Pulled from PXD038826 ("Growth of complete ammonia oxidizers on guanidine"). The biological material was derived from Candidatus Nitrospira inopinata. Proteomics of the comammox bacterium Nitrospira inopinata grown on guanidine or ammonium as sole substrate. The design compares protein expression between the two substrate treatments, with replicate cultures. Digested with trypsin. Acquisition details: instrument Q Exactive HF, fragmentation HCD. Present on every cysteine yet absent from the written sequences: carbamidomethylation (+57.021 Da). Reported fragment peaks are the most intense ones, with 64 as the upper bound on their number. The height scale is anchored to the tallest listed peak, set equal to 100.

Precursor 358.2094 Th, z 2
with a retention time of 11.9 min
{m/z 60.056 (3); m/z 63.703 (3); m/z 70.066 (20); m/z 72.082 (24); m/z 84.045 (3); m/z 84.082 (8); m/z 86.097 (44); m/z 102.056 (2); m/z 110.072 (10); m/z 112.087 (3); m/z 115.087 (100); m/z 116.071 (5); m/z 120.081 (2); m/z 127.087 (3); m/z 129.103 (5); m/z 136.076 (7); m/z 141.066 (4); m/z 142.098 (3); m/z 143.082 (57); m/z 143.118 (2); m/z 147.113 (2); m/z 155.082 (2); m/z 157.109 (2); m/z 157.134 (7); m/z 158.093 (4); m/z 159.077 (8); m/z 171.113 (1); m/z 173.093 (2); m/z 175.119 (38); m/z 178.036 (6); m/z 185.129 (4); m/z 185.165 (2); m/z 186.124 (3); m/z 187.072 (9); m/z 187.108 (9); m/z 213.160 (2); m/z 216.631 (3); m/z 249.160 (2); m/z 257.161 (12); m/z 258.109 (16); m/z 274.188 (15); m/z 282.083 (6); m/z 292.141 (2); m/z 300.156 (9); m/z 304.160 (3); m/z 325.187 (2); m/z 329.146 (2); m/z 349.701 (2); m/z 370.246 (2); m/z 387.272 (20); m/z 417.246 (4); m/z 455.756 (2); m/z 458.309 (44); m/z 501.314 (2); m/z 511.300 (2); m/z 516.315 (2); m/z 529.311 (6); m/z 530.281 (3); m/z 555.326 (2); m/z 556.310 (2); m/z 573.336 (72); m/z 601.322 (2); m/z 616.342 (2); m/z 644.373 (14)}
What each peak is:
175.119 y1
274.188 y2
387.272 y3
458.309 y4
573.336 y5
644.373 y6
143.082 b2
258.109 b3
329.146 b4
157.109 y1-H2O
158.093 y1-NH3
257.161 y2-NH3
370.246 y3-NH3
555.326 y5-H2O
556.310 y5-NH3
115.087 a2
157.134 internal AI-CO
159.077 internal AD-CO
185.129 internal AI
185.165 internal IV-CO
187.072 internal AD
213.160 internal IV
300.156 internal DAI
72.082 imm(V)
86.097 imm(L/I)
112.087 imm(R-NH3)
Sequences that fit:
  AADAIVR - probable, 90%
  AADALVR - unlikely, 5%
The sequence fits with Ile and with Leu.
Elemental formula: C30H54N10O10
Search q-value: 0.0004
Precursor neutral mass: 714.404 Da